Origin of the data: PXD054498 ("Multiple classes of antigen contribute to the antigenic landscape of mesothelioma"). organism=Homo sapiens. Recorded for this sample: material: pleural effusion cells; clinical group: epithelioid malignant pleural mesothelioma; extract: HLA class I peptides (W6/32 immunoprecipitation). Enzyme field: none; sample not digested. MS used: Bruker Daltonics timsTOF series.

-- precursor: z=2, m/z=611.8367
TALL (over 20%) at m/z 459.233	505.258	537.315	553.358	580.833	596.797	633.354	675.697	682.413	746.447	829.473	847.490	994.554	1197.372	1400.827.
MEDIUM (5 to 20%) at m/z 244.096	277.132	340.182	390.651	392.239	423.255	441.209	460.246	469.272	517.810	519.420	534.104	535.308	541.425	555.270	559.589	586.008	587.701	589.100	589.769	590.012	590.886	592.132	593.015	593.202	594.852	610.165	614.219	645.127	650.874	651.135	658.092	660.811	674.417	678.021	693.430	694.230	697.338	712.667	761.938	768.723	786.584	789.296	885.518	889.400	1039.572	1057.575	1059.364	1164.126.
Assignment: EVFTLKPLEF [99%]
PTMs: none
Molecular formula: C60H91N11O16
Mass error: -4.6 ppm
Intensity explained: 33%
Bonds covered: 6 of 9
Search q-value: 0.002
Source protein: HLA class II histocompatibility antigen, DM alpha chain (HLA-DMA, P28067)
Location: 130-139
Taxon: Homo sapiens
Annotation:
| m/z | ion |
|---|---|
| 340.182 | int. PLE |
| 459.233 | b4-H2O |
| 505.258 | y4 |
| 633.354 | y5 |
| 746.447 | y6 |
| 829.473 | y7-H2O |
| 847.490 | y7 |
| 994.554 | y8 |
| 1039.572 | b9-H2O |
| 1057.575 | b9 |